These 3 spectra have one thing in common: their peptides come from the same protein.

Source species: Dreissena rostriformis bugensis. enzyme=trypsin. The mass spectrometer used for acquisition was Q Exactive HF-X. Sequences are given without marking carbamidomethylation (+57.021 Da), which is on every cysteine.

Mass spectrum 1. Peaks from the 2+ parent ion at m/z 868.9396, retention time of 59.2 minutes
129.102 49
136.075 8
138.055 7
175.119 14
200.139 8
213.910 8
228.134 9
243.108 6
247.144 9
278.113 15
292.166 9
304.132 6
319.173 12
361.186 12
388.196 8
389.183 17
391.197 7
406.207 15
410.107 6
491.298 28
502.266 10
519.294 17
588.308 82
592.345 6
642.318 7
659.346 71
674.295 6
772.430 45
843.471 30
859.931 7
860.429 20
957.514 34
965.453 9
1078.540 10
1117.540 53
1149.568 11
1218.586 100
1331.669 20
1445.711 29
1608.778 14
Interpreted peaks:
* 136.08 = immonium Y
* 175.12 = y1
* 200.14 = internal-NI-28
* 228.13 = internal-NI
* 278.11 = internal-YN
* 292.17 = b2
* 319.17 = y3
* 388.20 = b3-18
* 389.18 = b3-17
* 391.20 = internal-YNI
* 406.21 = b3
* 491.30 = a4
* 502.27 = b4-17
* 519.29 = b4
* 588.31 = y6
* 642.32 = y7-17
* 659.35 = y7
* 772.43 = y8
* 843.47 = y9
* 859.93 = parent-18^2+
* 860.43 = parent-17^2+
* 957.51 = y10
* 965.45 = b8
* 1078.54 = b9
* 1117.54 = y11
* 1149.57 = b10
* 1218.59 = y12
* 1331.67 = y13
* 1445.71 = y14
* 1608.78 = y15
Proposed peptide: KYNITCNAIAPTAGSR, probability 0.99

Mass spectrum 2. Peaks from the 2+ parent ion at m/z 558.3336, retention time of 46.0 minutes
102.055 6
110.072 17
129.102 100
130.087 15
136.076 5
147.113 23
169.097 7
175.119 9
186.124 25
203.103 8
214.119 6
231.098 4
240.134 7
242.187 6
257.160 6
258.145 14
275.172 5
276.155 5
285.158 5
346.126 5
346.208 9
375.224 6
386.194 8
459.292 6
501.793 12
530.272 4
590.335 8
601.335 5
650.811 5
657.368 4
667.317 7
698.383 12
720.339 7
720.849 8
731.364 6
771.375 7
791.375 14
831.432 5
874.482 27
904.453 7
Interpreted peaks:
* 129.10 = y1-18
* 130.09 = y1-17
* 147.11 = y1
* 242.19 = b2
* 257.16 = y2-18
* 258.15 = y2-17
* 275.17 = y2
* 285.16 = internal-GNI
* 346.21 = y3
* 459.29 = y4
* 501.79 = y9^2+
* 590.34 = y5
* 657.37 = b6
* 874.48 = y8
Proposed peptide: LKGNIMLAQK, probability 0.99

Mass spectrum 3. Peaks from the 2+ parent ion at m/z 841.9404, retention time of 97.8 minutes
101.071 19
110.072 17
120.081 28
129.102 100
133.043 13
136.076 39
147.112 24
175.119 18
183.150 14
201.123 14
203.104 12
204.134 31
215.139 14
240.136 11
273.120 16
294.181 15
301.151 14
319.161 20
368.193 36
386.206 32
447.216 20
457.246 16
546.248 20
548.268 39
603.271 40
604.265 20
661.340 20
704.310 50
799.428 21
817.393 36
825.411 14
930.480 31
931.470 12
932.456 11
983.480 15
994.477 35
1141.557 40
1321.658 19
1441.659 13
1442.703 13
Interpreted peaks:
* 101.07 = immonium Q
* 120.08 = immonium F
* 129.10 = y1-18
* 147.11 = y1
* 204.13 = y2
* 301.15 = y3-18
* 319.16 = y3
* 447.22 = y4
* 548.27 = y5
* 661.34 = y6
* 994.48 = y9
* 1141.56 = y10
Proposed peptide: KINSVFGFEITQDGK, probability 0.99

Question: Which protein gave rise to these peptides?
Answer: Peroxisomal multifunctional enzyme type 2 (DPMN_113046, A0A9D4KHP8, Dreissena polymorpha).

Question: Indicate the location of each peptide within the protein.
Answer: KYNITCNAIAPTAGSR (184-199), KINSVFGFEITQDGK (658-672), LKGNIMLAQK (730-739).

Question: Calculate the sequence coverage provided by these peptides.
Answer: They cover 41 of 750 residues (5%).